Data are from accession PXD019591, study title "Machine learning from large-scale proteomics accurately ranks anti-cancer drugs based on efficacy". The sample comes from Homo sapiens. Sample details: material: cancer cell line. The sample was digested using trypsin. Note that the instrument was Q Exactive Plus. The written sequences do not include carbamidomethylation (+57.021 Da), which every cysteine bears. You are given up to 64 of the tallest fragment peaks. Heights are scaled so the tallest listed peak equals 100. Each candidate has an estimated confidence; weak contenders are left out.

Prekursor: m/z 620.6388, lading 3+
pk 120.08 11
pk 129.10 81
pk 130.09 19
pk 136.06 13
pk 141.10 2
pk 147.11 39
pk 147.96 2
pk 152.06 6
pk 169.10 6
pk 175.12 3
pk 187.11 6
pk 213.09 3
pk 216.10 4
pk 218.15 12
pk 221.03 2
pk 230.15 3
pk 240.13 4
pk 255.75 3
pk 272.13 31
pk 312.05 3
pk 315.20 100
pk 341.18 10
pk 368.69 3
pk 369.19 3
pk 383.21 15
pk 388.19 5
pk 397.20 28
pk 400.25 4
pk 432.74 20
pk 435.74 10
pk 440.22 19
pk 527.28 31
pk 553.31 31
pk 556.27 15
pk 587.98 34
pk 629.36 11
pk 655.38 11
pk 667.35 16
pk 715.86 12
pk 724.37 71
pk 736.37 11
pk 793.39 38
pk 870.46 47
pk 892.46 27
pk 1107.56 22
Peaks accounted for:
  147.11 y1
  218.15 y2
  315.20 y3
  527.28 y5
  655.38 y6
  870.46 y8
  435.74 y8 2+
  272.13 b2
  369.19 b3
  440.22 b4
  553.31 b5
  667.35 b6
  129.10 y1-H2O
  130.09 y1-NH3
  736.37 b7-H3PO4
  368.69 b7-H3PO4 2+
  793.39 b8-H3PO4
  397.20 b8-H3PO4 2+
  892.46 b9-H3PO4
  1107.56 b11-H3PO4
  724.37 b14-H3PO4 2+
  587.98 parent-H3PO4 3+
  141.10 internal PA-CO
  169.10 internal PA
  187.11 internal VS
  213.09 internal DP
  216.10 internal SQ
  341.18 internal KPD
Match: RDPALNS[Phospho]GVSQKPDPAK
Confidence in the match: 99%
Mods: phosphorylation on S7
Chemical formula: C75H127N24O29P
Calculated mass: 1858.8938 Da
Precursor error: +0.4 ppm
Explained intensity: 85%
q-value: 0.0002
Protein's organism: Homo sapiens
Neutral mass: 1858.895 Da